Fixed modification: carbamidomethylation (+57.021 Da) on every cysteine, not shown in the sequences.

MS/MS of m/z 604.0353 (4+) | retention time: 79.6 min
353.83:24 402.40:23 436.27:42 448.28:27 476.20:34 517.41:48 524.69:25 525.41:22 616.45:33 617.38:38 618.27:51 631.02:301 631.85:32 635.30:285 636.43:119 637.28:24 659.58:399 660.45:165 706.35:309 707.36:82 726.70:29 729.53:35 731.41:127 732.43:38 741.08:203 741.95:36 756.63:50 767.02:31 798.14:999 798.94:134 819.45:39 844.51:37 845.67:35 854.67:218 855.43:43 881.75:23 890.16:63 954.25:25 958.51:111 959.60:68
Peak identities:
- y3 +CEK, 436.27
- y5 +QA, 635.30
- y6 +A, 706.35
- y7 +L, 819.45
- b11^2, 631.02
- b12^2 +G, 659.58
- b14^2 +YN, 798.14
- b15^2 +L, 854.67
- b16^2 +A, 890.16
- b17^2 +Q, 954.25
- y5-H2O, 617.38
- y13^2 or b13^2, 741.08
- y5 iso1, 636.43
- y6 iso1, 707.36
Suggested sequence: HLSDNTQHDLVGYNLAQACEK
Match confidence: high, 99%
Modifications: only the fixed ones
Elemental formula: C101H157N31O36S
Calculated mass: 2412.1128 Da
Precursor mass error: -0.3 ppm
Share of listed intensity explained: 71%
Cleavages seen: 7 of 20
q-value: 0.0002
Protein: HEPN domain-containing protein (Bd0786, Q6MPQ9)
Organism: Bdellovibrio bacteriovorus
Neutral mass: 2412.112 Da
Order not fixed by the main ion series: H1-V11, Y13-N14, C19-K21

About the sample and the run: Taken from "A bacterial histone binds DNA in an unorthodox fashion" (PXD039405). Experimental condition: organism: Bdellovibrio bacteriovorus; material: cells; extract: sucrose gradient top fraction (soluble cytosolic proteins); method: LTQ Orbitrap Velos, CID, 120 min stepped gradient. Cleavage enzyme: trypsin. Fragmentation was done with CID. Fragment m/z values are accurate only to about 0.5.